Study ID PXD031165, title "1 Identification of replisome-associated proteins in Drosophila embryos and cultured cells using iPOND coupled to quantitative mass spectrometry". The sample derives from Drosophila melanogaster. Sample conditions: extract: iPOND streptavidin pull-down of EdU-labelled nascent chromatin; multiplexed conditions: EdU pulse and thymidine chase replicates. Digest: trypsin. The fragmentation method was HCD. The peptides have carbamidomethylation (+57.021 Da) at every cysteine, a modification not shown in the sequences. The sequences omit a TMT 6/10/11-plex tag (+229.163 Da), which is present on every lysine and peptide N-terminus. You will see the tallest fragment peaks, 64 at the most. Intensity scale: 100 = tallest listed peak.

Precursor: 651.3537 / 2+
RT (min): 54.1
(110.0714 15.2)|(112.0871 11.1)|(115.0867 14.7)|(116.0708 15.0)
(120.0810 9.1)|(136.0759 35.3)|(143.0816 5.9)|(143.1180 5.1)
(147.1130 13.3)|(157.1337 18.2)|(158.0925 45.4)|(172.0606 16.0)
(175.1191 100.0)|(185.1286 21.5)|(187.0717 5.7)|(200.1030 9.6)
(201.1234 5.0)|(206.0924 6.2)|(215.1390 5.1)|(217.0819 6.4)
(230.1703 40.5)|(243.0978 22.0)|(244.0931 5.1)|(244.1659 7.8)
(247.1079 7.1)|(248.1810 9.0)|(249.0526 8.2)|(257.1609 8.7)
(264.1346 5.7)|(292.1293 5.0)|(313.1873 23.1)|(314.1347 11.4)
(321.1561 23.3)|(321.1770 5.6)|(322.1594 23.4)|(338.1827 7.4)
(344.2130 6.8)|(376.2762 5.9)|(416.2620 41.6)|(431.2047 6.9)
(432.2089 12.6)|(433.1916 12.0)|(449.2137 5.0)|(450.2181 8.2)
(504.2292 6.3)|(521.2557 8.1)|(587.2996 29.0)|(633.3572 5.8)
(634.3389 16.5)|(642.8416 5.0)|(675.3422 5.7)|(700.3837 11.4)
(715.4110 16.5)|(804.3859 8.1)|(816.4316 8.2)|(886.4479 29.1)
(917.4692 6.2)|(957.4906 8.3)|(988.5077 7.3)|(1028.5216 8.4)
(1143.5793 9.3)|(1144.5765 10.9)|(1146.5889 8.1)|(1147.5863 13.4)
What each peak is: y1 at 175.1191; y4 at 416.2620; y7 at 715.4110; b1 at 344.2130; b4 at 587.2996; b5 at 700.3837; b7 at 886.4479; b8 at 957.4906; b9 at 1028.5216; y1-NH3 at 158.0925; y2-NH3 at 257.1609; parent-NH3++ at 642.8416; GAD internal at 244.0931; R-NH3 immonium at 112.0871; cleaved tag at 230.1703
What it could be:
  NGADLADAAVR (prob. 0.99)
Chemical formula: C51[13C]4H93N16[15N]O19 | Monoisotopic mass: 1300.6938 Da | Bond coverage: 7 of 10 | Precursor neutral mass: 1300.693 Da | Residues whose order the peaks leave open: G2-D4, A6-D7